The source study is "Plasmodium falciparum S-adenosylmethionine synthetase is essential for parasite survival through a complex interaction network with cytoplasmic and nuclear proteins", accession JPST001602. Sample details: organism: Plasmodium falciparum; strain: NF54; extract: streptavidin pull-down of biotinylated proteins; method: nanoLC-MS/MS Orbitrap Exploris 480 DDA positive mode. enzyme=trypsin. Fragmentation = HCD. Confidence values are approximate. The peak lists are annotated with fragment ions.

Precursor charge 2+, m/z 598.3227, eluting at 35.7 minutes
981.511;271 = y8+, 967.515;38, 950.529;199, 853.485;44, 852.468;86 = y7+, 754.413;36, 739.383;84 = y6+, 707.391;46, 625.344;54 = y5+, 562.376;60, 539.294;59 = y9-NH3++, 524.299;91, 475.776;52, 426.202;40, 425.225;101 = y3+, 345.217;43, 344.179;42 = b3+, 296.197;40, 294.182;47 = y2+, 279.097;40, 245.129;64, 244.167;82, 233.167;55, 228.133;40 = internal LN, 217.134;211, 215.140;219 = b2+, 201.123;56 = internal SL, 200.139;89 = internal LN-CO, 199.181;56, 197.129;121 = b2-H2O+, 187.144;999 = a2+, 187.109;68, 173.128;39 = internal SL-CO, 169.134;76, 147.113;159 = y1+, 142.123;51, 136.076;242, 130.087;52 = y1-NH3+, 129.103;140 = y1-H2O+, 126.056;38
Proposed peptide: TIELNSLMFK
How sure: very high, 99%
Alternative assignments: nothing close
Modified residues: none; Elemental formula: C54H90N12O16S; Theoretical neutral mass: 1194.6318 Da; Intensity explained: 61%; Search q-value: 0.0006